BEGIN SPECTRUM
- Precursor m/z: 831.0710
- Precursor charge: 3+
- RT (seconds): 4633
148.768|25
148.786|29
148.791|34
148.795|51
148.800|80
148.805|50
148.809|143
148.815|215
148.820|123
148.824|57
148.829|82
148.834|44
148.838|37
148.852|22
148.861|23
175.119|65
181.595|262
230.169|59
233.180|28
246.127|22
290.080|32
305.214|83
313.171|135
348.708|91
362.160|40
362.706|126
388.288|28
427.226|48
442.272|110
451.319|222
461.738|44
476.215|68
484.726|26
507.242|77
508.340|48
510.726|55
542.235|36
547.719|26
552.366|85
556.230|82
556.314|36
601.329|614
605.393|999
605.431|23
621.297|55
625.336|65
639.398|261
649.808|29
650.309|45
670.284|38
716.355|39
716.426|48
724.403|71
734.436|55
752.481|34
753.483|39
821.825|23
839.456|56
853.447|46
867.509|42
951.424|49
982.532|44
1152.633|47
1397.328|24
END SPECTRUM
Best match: [TMTpro]-HNS[Phospho]VEC[Carbamidomethyl]LDGLDDISTK[TMTpro]
Estimated confidence: confident
Mods: a TMTpro tag on the N-terminus, phosphorylation on S3, carbamidomethylation on C6 and a TMTpro tag on K16 | Precursor mass error: -1.9 ppm | Share of listed intensity explained: 34% | Bond coverage: 12 of 15 | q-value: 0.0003 | Protein: G protein-activated inward rectifier potassium channel 1 (Kcnj3, P63250) | Location: 383-398 | Organism: Mus musculus | Precursor neutral mass: 2490.191 Da | Order taken from the database: V4-E5, L7-D8, G9-L10
Annotated peaks:
305.214: tag ion
313.171: b3-H3PO4²⁺
362.160: b3²⁺
362.706: b4-H3PO4²⁺
427.226: b5-H3PO4²⁺
442.272: b1
451.319: y1
476.215: b5²⁺
507.242: b6-H3PO4²⁺
547.719: b6-NH3²⁺
552.366: y2
556.230: b6²⁺
556.314: b2
621.297: b8-H3PO4²⁺
625.336: b3-H3PO4
639.398: y3
649.808: b9-H3PO4²⁺
650.309: b9-H3PO4²⁺ isotope
670.284: b8²⁺
724.403: b4-H3PO4
752.481: y4
853.447: b5-H3PO4
867.509: y5
951.424: b5
982.532: y6
1152.633: y8

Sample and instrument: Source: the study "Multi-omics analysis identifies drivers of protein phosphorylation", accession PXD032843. The sample was prepared from Mus musculus. Protein cleavage by trypsin. Method used for fragmentation: HCD.